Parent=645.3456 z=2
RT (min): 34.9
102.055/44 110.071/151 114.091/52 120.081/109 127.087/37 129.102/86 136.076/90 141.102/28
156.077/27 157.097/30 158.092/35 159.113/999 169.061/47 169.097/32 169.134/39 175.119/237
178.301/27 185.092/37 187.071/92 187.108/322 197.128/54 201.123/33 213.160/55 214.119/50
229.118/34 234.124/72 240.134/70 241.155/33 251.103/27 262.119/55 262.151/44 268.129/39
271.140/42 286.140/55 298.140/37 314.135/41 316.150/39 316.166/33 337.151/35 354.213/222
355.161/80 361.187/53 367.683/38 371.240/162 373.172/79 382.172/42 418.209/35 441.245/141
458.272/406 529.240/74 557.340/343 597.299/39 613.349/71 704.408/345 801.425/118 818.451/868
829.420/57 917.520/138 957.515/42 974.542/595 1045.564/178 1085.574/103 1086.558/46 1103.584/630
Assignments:
y1 +R: 175.119
y3 +PV: 371.240
y4 +S: 458.272
y5 +V: 557.340
y6 +F: 704.408
y7 +N: 818.451
y8 +V: 917.520
y9 +G: 974.542
y10 +E: 1103.584
b2 +SV: 187.108
b3 +E: 316.150
b4 +G: 373.172
y1-NH3: 158.092
y3-NH3: 354.213
y4-NH3: 441.245
y7-NH3: 801.425
y9-NH3: 957.515
y10-H2O: 1085.574
y10-NH3: 1086.558
b2-H2O: 169.097
b3-H2O: 298.140
b4-H2O: 355.161
a2: 159.113
int GV-CO: 129.102
int GV: 157.097
int EG-H2O: 169.061
int PV-CO: 169.134
int SP: 185.092
int EG: 187.071
int PV: 197.128
int VE-CO: 201.123
int VN: 214.119
int VE: 229.118
int NF-CO: 234.124
int NF: 262.119
int VEG-H2O: 268.129
int GVN: 271.140
int VEG: 286.140
int VNF: 361.187
int GVNF: 418.209
imm(E): 102.055
imm(F): 120.081
Hits: {"SVEGVNFVSPVR": "high, 99%"}
Chemical formula: C57H92N16O18
Calculated mass: 1288.6776 Da
Error: -0.7 ppm
Cleavages seen: 9 of 11
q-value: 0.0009
Organism: Scylla paramamosain
Order taken from the database: S1-V2, P10-V11

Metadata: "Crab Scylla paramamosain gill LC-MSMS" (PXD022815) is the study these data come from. This sample is of Scylla paramamosain origin. The digesting enzyme was trypsin. Setup: Orbitrap Fusion Lumos, HCD.